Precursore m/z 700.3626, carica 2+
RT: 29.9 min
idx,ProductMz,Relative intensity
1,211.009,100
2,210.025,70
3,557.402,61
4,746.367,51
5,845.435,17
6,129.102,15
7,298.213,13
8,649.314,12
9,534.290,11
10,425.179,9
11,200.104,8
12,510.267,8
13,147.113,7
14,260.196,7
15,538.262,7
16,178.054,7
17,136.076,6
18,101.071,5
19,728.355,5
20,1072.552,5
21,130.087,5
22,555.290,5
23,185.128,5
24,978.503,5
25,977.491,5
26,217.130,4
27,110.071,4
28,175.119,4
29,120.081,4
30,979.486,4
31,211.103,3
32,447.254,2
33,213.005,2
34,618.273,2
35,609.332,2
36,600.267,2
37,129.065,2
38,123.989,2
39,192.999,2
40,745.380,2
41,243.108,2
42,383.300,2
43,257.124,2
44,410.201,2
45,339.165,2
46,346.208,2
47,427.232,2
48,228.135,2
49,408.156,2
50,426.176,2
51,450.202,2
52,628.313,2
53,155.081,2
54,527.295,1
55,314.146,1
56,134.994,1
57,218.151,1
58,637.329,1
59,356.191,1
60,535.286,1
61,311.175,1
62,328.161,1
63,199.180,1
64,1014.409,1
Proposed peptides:
1. AGAQNIVPN[+0.9840]STGAAK (confidence 99%)
Modified residues: deamidation on N9 | Chemical formula: C58H98N18O22 | Calculated monoisotopic mass: 1398.7103 Da | Precursor mass error: +0.2 ppm | Intensity explained: 34% | Backbone bonds with an ion: 11 of 14 | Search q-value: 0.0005 | Observed mass: 1398.711 Da | Stretches of unproven order: A1-G2, N5-I6, G12-A13
Ions assigned:
a2: 101.07
b2: 129.07
y1-18: 129.10
y1-17: 130.09
y1: 147.11
b3: 200.10
y2: 218.15
int(GAQ): 257.12
int(AQN): 314.15
b4: 328.16
y4: 346.21
int(QNI): 356.19
b5-17: 425.18
int(AQNI): 427.23
y5: 447.25
a6: 527.30
y6: 534.29
b6-17: 538.26
b6: 555.29
b7-17: 637.33
y7: 649.31
y8-18: 728.36
y8: 746.37
y9: 845.44
y11: 1072.55

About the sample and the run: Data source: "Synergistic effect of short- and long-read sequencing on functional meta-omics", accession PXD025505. The sample: organism: human gut metagenome; material: feces; clinical group: healthy; extract: protein fraction from sequential DNA/RNA/protein extraction, in-gel tryptic digest. Digestion was done with trypsin. MS used: Q Exactive HF.